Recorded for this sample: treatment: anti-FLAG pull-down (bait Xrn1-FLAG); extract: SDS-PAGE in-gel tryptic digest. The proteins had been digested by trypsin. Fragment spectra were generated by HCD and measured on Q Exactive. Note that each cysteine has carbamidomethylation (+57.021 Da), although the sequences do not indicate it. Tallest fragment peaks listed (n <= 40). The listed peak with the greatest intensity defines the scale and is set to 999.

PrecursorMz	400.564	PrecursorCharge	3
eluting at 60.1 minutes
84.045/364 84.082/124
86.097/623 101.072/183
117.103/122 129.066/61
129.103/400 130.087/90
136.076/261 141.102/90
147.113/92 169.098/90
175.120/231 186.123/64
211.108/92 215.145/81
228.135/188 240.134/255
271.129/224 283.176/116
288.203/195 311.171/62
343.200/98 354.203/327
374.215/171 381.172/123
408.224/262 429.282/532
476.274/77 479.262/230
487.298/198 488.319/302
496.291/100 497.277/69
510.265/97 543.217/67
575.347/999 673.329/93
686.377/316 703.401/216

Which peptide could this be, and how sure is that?
1) EKPAAQSSLLR: high, 99%

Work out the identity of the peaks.
y(1) 175.120, y(2) 288.203, y(4) 488.319, y(5) 575.347, y(6) 703.401, b(5) 497.277, y(6)-NH3 686.377, y(6)-H2O++ 343.200, b(2)-H2O 240.134, b(3)-H2O++ 169.098, b(4)-H2O 408.224, b(5)-H2O 479.262, Imm-E-H2O 84.045, Imm-K-NH3 84.082, Imm-L/I 86.097, Imm-Q 101.072

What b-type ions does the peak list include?
b5.

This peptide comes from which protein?
Dolichyl-phosphate-mannose--protein mannosyltransferase 2 (PMT2, P31382), residues 51 to 61.

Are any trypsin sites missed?
Count: 0.